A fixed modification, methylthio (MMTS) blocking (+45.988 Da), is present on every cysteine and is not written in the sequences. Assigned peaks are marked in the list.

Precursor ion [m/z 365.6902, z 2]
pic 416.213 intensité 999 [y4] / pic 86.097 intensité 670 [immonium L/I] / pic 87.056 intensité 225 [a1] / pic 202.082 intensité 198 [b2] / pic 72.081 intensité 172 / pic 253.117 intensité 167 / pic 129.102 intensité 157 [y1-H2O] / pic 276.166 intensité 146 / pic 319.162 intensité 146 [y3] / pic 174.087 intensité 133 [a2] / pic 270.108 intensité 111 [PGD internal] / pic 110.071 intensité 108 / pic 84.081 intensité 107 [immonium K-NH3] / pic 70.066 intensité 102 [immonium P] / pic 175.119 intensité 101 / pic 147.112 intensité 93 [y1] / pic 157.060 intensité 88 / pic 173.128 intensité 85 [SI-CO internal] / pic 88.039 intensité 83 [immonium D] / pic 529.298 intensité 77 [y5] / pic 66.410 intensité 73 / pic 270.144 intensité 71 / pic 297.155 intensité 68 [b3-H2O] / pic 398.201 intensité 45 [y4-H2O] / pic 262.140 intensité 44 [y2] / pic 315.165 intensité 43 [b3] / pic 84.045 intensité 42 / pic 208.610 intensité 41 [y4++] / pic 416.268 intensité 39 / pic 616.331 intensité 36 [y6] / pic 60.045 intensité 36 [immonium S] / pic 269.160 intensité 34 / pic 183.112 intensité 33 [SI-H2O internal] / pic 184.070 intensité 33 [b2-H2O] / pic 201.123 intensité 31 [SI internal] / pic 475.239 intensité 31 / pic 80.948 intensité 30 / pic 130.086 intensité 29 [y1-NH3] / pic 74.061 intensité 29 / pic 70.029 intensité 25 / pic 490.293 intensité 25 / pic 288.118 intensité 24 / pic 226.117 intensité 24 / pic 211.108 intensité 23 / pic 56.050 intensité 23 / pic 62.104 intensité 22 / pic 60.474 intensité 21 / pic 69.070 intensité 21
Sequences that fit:
1. NSIPGDK (secure)
Theoretical neutral mass: 729.3657 Da
Error: +0.2 ppm
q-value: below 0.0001
Protein: Serine hydroxymethyltransferase, cytosolic (SHM2, P37291)
Residues: 378-384
Measured neutral mass: 729.366 Da

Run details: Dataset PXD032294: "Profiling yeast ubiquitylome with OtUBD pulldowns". The specimen is from Saccharomyces cerevisiae. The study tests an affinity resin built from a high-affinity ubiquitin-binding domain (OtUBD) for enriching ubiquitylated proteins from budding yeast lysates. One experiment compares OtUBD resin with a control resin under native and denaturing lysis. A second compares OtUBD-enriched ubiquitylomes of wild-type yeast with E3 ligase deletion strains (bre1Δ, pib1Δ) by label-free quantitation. Experimental condition: material: whole cell lysate, affinity pulldown eluate; medium: YPD; time: mid-exponential phase. Digestion protease: trypsin. Acquisition instrument: Q Exactive.